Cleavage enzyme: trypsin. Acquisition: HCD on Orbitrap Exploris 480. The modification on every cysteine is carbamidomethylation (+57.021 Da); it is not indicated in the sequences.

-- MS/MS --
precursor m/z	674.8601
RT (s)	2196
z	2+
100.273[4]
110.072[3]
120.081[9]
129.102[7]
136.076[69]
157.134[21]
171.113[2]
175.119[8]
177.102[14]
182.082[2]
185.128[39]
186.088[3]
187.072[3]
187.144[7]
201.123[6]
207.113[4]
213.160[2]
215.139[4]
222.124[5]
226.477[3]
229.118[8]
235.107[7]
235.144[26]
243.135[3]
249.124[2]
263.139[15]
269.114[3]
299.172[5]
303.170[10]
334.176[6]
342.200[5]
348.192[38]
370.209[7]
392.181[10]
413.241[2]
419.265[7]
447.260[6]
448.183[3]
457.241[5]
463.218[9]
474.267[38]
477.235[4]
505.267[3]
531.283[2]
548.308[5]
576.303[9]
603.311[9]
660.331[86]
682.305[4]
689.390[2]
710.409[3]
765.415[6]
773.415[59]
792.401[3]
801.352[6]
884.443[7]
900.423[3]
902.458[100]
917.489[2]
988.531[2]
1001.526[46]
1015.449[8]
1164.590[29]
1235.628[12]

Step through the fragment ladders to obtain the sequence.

Precursor m/z 674.8601, charge 2+, neutral mass 1347.706 Da.

y ladder as read from the C-terminus, with water plus a proton (19.018) as the base:
y1 175.119: +156.101 = R
y 474.267: +299.148 = possibly L/I + W
y 603.311: +129.044 = E
y 660.331: +57.020 = G
y 773.415: +113.084 = L/I
y 902.458: +129.043 = E
y 1001.526: +99.068 = V
y 1164.590: +163.064 = Y
y 1235.628: +71.038 = A
MH+ - last y ion: 113.08 = L/I

b series, N-terminal residue first, counted from a proton (1.007):
b2 185.128: +184.121 = possibly A + L/I
b3 348.192: +163.064 = Y
b4 447.260: +99.068 = V
b5 576.303: +129.043 = E
b6 689.390: +113.087 = L/I

Combined: LAYVELGE[299.148]R. These steps give only the mass of each gap. Any L could be I.

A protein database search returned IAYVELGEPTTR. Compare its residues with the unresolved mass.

- PTT: calculated 299.148, observed 299.148
The peptide's calculated mass is 1347.703 Da.

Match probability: 0.99
Marked peaks: imm. Y (136.076), a2 (157.134), int(LG) (171.113), y1 (175.119), b2 (185.128), int(GE) (187.072), int(VE-CO) (201.123), int(AY-CO) (207.113), int(EL-CO) (215.139), int(VE) (229.118), int(AY) (235.107), int(YV-CO) (235.144), int(EL) (243.135), int(YV) (263.139), int(AYV) (334.176), int(VEL) (342.200), b3 (348.192), int(YVE) (392.181), a4 (419.265), b4 (447.260), y4-NH3 (457.241), int(AYVE) (463.218), y4 (474.267), int(YVEL) (505.267), a5 (548.308), b5 (576.303), y5 (603.311), y6 (660.331), b6 (689.390), y7 (773.415), y8-H2O (884.443), y8 (902.458), y9 (1001.526), y10 (1164.590), y11 (1235.628)